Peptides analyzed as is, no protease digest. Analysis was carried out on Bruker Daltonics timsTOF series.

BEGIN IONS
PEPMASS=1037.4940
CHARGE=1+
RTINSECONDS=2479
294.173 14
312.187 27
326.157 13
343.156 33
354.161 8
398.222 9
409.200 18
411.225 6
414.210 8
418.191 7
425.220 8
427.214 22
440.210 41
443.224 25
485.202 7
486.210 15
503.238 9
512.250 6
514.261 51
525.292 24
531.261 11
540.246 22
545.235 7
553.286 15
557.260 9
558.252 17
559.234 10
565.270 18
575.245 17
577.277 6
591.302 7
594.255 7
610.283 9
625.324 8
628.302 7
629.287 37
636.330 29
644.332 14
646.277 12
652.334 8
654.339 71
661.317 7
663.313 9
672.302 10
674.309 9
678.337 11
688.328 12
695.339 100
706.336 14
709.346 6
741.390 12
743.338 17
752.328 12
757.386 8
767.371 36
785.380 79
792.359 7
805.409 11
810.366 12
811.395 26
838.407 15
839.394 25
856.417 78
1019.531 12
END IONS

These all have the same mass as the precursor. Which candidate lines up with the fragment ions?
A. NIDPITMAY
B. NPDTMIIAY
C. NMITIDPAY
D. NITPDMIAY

(A)

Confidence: almost certain
Peak assignments:
ion	m/z
int(PIT)	312.187
b3	343.156
int(DPIT)	427.214
b4	440.210
int(PITM)	443.224
y4	485.202
int(PITMA)	514.261
a5	525.292
b5	553.286
b6-H2O	636.330
b6	654.339
y6	695.339
a7	757.386
b7-H2O	767.371
b7	785.380
y7-H2O	792.359
y7	810.366
b8-H2O	838.407
b8-NH3	839.394
b8	856.417